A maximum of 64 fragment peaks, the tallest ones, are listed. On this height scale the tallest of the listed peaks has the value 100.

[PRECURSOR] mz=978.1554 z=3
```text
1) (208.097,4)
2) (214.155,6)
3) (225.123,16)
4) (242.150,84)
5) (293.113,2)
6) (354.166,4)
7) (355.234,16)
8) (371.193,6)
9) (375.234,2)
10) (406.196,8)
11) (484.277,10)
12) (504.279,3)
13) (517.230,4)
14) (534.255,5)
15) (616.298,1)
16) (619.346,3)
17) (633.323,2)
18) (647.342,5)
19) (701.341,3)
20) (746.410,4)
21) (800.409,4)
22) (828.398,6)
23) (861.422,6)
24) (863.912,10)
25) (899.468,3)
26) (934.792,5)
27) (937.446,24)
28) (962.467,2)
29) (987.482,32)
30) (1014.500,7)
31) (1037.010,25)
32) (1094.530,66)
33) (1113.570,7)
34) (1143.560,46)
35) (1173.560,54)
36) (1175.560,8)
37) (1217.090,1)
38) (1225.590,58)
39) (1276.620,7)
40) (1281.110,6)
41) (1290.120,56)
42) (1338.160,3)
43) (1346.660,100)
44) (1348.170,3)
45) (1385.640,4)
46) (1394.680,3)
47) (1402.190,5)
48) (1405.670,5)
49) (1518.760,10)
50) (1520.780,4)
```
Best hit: LQLEYVDVVFANRPDPNTPMEETVR
ID confidence: 99%
Close rivals: none
Molecular formula: C129H202N34O42S
Calculated monoisotopic mass: 2931.4437 Da
Source protein: Voltage-gated potassium channel subunit beta-2 (Kcnab2, P62482)
Identified fragments:
- a2, 214.155
- b2-NH3, 225.123
- b2, 242.150
- int EY, 293.113
- b3, 355.234
- int QLE, 371.193
- y3, 375.234
- int LEY, 406.196
- b4, 484.277
- y4, 504.279
- int QLEY, 534.255
- y5-NH3, 616.298
- a5, 619.346
- y5, 633.323
- b5, 647.342
- b6, 746.410
- y14++, 828.398
- y15++, 863.912
- y16++, 937.446
- y8, 962.467
- y20++, 1143.560
- y10, 1173.560
- y22-NH3++, 1281.110
- y12, 1385.640

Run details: Sample organism: Mus musculus. Conditions of this sample: material: brain. Proteolysis: trypsin. The measurements were made on Q Exactive.